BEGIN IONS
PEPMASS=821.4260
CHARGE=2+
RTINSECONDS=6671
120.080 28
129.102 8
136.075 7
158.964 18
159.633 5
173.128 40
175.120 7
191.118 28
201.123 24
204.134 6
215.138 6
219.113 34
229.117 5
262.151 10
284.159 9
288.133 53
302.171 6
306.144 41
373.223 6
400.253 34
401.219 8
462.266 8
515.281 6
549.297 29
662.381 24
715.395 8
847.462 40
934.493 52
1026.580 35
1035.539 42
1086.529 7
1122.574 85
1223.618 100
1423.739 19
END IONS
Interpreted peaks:
| m/z | ion |
|---|---|
| 175.120 | y1 |
| 262.151 | y2 |
| 462.266 | y4 |
| 549.297 | y5 |
| 662.381 | y6 |
| 847.462 | y8 |
| 934.493 | y9 |
| 1035.539 | y10 |
| 1122.574 | y11 |
| 1223.618 | y12 |
| 1423.739 | y14 |
| 219.113 | b2 |
| 306.144 | b3 |
| 288.133 | b3-H2O |
| 401.219 | b4-H2O |
| 191.118 | a2 |
| 173.128 | int(SI-CO) |
| 201.123 | int(SI) |
| 215.138 | int(IT) |
| 284.159 | int(SIT-H2O) |
| 302.171 | int(SIT) |
| 120.080 | imm. F |
Top hit: AFSITSTSGQLSSLSR
Chance of being right: 99%
Alternatives: n/a
Formula: C69H116N20O26
Mass error: +0.3 ppm
Explained intensity: 83%
Cleavages seen: 12 of 15
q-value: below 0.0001
Source protein: Uncharacterized membrane protein YGL140C (YGL140C, P53120)
Organism: Saccharomyces cerevisiae
Stretches of unproven order: A1-F2, G9-Q10, S13-L14

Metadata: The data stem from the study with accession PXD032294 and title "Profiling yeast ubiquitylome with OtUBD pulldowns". The biological material was derived from Saccharomyces cerevisiae. Sample details: material: whole cell lysate, affinity pulldown eluate; medium: YPD; time: mid-exponential phase. Proteolysis: trypsin. Measured on Q Exactive.